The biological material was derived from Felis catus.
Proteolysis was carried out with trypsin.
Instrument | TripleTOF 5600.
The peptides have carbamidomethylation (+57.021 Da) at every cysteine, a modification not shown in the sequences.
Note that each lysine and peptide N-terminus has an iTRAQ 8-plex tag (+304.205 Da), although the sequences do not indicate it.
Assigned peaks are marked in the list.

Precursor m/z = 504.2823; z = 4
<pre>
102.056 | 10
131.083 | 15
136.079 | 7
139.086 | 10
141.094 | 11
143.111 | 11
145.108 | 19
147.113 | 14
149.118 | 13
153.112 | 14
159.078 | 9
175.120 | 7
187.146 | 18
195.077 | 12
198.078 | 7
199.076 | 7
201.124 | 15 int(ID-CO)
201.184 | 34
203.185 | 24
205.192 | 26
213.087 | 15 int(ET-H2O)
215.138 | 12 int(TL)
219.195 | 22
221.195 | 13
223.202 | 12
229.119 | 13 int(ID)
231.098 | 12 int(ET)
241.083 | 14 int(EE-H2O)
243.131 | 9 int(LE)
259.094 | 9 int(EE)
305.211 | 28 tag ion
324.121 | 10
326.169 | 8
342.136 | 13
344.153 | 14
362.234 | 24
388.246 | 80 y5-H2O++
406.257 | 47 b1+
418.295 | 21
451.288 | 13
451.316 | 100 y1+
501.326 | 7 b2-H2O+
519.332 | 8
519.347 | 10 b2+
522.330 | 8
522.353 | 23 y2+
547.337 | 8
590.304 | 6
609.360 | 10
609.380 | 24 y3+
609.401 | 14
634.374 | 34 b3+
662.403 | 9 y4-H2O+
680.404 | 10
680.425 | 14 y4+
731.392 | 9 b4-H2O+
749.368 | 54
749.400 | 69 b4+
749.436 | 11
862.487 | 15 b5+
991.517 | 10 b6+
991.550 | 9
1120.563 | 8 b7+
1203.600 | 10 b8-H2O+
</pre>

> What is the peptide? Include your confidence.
{"TIDDLEETLASAK": 0.99}

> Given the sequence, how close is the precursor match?
m/z calculated: 504.2846. Resulting error: -4.5 ppm.

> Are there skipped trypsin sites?
None were missed.

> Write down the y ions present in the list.
y1, y2, y3 and y4.

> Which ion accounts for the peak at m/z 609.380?
The ion y3+ gives the peak at m/z 609.380; it corresponds to the last 3 residues (SAK), charge 1+.